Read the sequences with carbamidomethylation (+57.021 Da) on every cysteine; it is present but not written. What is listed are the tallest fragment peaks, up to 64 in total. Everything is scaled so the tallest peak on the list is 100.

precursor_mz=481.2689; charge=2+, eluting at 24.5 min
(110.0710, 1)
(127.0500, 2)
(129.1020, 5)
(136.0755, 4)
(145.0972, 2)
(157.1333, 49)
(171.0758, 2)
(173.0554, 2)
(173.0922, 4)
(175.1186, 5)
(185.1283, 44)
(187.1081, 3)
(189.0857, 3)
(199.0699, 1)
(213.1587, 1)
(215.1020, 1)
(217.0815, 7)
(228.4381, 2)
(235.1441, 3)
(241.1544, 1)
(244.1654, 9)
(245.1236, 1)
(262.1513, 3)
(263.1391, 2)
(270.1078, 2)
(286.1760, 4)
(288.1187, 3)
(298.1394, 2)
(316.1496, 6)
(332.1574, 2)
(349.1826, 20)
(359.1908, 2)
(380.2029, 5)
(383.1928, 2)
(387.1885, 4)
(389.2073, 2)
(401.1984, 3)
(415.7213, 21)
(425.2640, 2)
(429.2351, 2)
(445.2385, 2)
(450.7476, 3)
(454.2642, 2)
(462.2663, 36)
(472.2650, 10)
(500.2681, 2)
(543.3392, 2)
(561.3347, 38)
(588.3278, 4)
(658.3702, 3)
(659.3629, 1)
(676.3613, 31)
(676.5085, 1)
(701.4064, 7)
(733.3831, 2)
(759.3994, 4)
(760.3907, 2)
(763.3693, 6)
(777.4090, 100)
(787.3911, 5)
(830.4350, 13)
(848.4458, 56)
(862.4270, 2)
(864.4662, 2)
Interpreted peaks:
  175.1186 y1 +R
  262.1513 y2 +S
  349.1826 y3 +S
  462.2663 y4 +L
  561.3347 y5 +V
  676.3613 y6 +D
  777.4090 y7 +T
  389.2073 y7++
  848.4458 y8 +A
  185.1283 b2 +IA
  286.1760 b3 +T
  401.1984 b4 +D
  500.2681 b5 +V
  245.1236 y2-NH3
  332.1574 y3-NH3
  445.2385 y4-NH3
  759.3994 y7-H2O
  380.2029 y7-H2O++
  830.4350 y8-H2O
  415.7213 y8-H2O++
  383.1928 b4-H2O
  157.1333 a2
  472.2650 prec-H2O++
  145.0972 internal-AT-CO
  173.0922 internal-AT
  187.1081 internal-DV-CO
  189.0857 internal-TD-CO
  199.0699 internal-TD-H2O
  213.1587 internal-VL
  215.1020 internal-DV
  217.0815 internal-TD
  270.1078 internal-ATD-H2O
  288.1187 internal-ATD
  298.1394 internal-TDV-H2O
  316.1496 internal-TDV
  387.1885 internal-ATDV
  429.2351 internal-TDVL
Hits: {"IATDVLSSR": "99%"}
Precursor error: -0.8 ppm
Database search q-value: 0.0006
Protein: Mast cell carboxypeptidase A (Cpa3, P21961)
Precursor neutral mass: 960.523 Da
Order not shown by the fragments: none

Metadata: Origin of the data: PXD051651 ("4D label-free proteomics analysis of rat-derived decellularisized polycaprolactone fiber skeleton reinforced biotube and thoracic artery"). Organism(s): Rattus norvegicus. Digested with trypsin. The spectra come from Orbitrap Fusion, and fragmentation was by HCD.